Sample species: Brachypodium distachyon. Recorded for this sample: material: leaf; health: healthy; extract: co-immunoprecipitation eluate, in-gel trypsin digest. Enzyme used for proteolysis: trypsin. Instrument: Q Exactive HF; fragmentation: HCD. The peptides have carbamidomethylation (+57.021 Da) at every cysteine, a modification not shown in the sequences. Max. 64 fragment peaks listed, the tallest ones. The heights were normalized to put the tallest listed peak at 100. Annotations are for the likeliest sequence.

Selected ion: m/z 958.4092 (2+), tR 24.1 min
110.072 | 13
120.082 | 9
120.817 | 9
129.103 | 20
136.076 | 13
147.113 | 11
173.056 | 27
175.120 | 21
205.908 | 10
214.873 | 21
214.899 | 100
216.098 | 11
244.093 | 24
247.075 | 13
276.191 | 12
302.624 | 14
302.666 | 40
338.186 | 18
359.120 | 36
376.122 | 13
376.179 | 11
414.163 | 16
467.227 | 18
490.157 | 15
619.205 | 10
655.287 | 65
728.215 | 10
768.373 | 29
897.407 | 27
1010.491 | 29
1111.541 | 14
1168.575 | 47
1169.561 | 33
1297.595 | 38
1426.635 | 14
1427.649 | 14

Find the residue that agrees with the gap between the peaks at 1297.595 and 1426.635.
The interval measures 129.040 and matches glutamate (E), residue mass 129.043.

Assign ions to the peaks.
y1+ +R = 175.120, y2+ +Y = 338.186, y3+ +E = 467.227, y5+ +GM = 655.287, y6+ +I = 768.373, y7+ +E = 897.407, y8+ +L = 1010.491, y9+ +T = 1111.541, y10+ +G = 1168.575, y11+ +E = 1297.595, y12+ +E = 1426.635, b2+ +DG = 173.056, b3+ +A = 244.093, b4+ +D = 359.120, b5+ +M = 490.157, b6+ +E = 619.205, a3+ = 216.098, internal-DM = 247.075, Y immonium = 136.076, y12+ isotope = 1427.649

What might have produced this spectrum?
DGADMEEGTLEIGMEYR
Assignment confidence: near certain